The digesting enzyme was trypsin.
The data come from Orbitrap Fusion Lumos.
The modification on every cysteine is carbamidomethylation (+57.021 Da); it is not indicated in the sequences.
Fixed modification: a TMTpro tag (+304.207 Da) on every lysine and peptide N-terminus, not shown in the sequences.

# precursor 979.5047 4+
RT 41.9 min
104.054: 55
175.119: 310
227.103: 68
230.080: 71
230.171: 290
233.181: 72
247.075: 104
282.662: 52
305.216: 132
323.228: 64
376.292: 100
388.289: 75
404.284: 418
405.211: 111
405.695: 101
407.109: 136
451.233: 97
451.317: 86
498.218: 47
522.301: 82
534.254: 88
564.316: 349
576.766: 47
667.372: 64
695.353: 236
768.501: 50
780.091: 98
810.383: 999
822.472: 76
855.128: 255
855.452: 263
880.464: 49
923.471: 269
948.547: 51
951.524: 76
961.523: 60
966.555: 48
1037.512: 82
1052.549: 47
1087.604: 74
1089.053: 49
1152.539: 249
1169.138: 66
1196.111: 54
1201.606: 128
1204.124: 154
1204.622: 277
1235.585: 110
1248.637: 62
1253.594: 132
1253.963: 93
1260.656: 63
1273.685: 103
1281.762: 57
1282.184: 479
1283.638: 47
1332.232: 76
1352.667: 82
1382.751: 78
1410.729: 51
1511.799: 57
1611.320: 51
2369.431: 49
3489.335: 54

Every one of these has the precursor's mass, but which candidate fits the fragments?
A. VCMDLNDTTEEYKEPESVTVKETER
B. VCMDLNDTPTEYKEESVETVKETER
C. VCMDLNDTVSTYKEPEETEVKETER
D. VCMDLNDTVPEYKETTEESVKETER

The answer is D. The counts of b and y ions that match are 13 for A, 13 for B, 16 for C and 20 for D.

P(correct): 0.99
Fragment assignments: {"104.054": "imm. M", "175.119": "y1", "227.103": "internal-PE", "230.080": "internal-ND", "247.075": "internal-MD", "305.216": "tag ion", "376.292": "a1", "404.284": "b1", "405.211": "y3", "407.109": "internal-CMD", "534.254": "y4", "564.316": "b2", "667.372": "a3", "695.353": "b3", "810.383": "b4", "822.472": "internal-PEYK", "855.128": "y16³⁺", "923.471": "b5", "948.547": "y5-H2O", "966.555": "y5", "1037.512": "b6", "1087.604": "y13²⁺", "1152.539": "b7", "1169.138": "y14²⁺", "1204.622": "b23³⁺", "1235.585": "b8-H2O", "1253.594": "b8", "1282.184": "y16²⁺", "1352.667": "b9", "1410.729": "y9", "1511.799": "y10"}